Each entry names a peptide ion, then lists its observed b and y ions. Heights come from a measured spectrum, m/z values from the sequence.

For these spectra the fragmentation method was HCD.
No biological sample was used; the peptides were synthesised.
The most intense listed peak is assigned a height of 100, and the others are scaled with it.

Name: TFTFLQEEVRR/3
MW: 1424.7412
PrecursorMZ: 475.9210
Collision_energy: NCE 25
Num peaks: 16
175.1190 1 y1
215.6479 1 y3++
249.1234 9 b2
280.1692 1 y4++
331.2201 1 y2
344.6905 1 y5++
350.1711 1 b3
408.7198 2 y6++
430.2885 1 y3
465.2618 7 y7++
538.7960 15 y8++
559.3311 1 y4
589.3198 100 y9++
662.8541 8 y10++
688.3737 1 y5
738.3821 1 b6

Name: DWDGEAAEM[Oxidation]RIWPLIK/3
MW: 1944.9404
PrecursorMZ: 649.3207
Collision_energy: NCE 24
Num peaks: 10
147.1128 14 y1
260.1969 4 y2
302.1135 35 b2
417.1405 9 b3
470.3337 4 y4
636.8603 9 y10++
672.3788 18 y11++
736.9001 4 y12++
765.4109 47 y13++
822.9243 100 y14++

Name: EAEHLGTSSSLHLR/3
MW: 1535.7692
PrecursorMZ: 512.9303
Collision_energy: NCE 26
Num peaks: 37
175.1190 14 y1
201.0870 12 b2
213.1346 23 y3++
269.6766 17 y4++
288.2030 28 y2
313.1927 23 y5++
330.1296 3 b3
356.7086 26 y6++
369.6745 2 b7++
400.2247 24 y7++
413.1905 3 b8++
425.2619 100 y3
450.7485 10 y8++
456.7065 2 b9++
467.1885 18 b4
479.2592 77 y9++
500.2225 2 b10++
535.8013 49 y10++
538.3460 39 y4
580.2725 20 b5
604.3307 60 y11++
625.2940 12 b12++
625.3780 46 y5
637.2940 6 b6
668.8521 37 y12++
681.8361 5 b13++
704.3706 11 y13++
712.4100 28 y6
738.3417 9 b7
799.4421 15 y7
825.3737 6 b8
900.4897 2 y8
912.4058 5 b9
957.5112 9 y9
999.4378 9 b10
1070.5953 2 y10
1112.5219 5 b11

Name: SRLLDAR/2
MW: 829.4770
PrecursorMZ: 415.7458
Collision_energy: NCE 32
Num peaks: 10
175.1190 39 y1
244.1404 5 b2
246.1561 100 y2
294.1792 3 y5++
357.2245 3 b3
361.1830 3 y3
470.3085 5 b4
585.3355 68 b5
587.3511 11 y5
656.3726 4 b6

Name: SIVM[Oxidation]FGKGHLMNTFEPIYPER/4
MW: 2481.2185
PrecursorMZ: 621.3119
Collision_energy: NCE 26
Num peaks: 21
175.1190 14 y1
201.1108 9 y3++
201.1234 24 b2
282.6425 11 y4++
300.1918 22 b3
387.7109 60 y6++
401.2143 71 y3
478.2407 6 b13+++
564.2776 100 y4
602.6286 3 b16+++
611.3102 2 y15+++
666.3336 5 b12++
677.3617 17 y5
716.8574 26 b13++
761.3748 6 y19+++
774.4145 59 y6
790.3916 8 b14++
836.4335 31 b8
854.9129 92 b15++
903.4393 15 b16++
959.9813 11 b17++

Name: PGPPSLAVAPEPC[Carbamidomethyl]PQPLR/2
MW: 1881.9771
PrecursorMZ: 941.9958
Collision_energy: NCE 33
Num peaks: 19
155.0815 38 b2
175.1190 24 y1
252.1343 15 b3
349.1870 11 b4
385.2558 10 y3
436.2191 15 b5
549.3031 17 b6
620.3402 25 b7
719.4086 19 b8
790.4457 13 b9
864.9587 90 y16++
867.4506 55 y7
1093.5459 100 y9
1164.5830 85 y10
1263.6514 50 y11
1334.6885 47 y12
1447.7726 15 y13
1534.8046 15 y14
1631.8574 24 y15

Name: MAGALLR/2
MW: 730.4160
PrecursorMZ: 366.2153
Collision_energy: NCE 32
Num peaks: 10
175.1190 33 y1
203.0849 14 b2
260.1064 5 b3
288.2030 7 y2
300.6950 1 y6++
331.1435 1 b4
401.2871 10 y3
472.3242 8 y4
529.3456 100 y5
600.3828 99 y6